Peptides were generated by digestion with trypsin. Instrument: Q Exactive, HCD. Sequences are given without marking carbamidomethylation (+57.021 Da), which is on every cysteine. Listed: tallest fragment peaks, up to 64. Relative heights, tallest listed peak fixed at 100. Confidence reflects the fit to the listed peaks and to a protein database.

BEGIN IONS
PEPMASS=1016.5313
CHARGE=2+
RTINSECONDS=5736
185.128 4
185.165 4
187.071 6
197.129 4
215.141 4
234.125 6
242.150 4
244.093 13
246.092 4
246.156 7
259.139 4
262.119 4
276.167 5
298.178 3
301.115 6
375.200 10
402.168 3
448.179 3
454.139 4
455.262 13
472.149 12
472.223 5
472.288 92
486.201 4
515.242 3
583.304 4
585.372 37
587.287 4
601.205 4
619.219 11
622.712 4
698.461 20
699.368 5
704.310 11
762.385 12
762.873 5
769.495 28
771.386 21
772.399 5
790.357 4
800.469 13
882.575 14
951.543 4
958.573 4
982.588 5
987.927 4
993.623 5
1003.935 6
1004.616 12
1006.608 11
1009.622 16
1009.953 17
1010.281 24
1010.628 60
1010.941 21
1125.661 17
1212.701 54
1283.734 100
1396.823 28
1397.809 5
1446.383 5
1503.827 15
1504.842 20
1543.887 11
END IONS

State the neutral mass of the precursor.
First m/z − 1.00728, then × 2: 2031.048 Da.

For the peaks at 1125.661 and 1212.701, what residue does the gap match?
A residue mass of 87.032, that of serine (S), matches the observed gap of 87.040.

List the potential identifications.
{"GMGENFIASDQLALLPVTR": "99%"}

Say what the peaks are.
276.167: y2, 472.288: y4, 585.372: y5, 698.461: y6, 769.495: y7, 882.575: y8, 1010.628: y9, 1125.661: y10, 1212.701: y11, 1283.734: y12, 1396.823: y13, 1543.887: y14, 246.092: b3, 259.139: y2-17, 455.262: y4-17, 993.623: y9-17, 472.149: b5-17, 619.219: b6-17, 185.128: int IA, 187.071: int GE, 197.129: int PV, 234.125: int NF-28, 242.150: int QL, 244.093: int EN, 262.119: int NF, 298.178: int PVT, 301.115: int GEN, 375.200: int NFI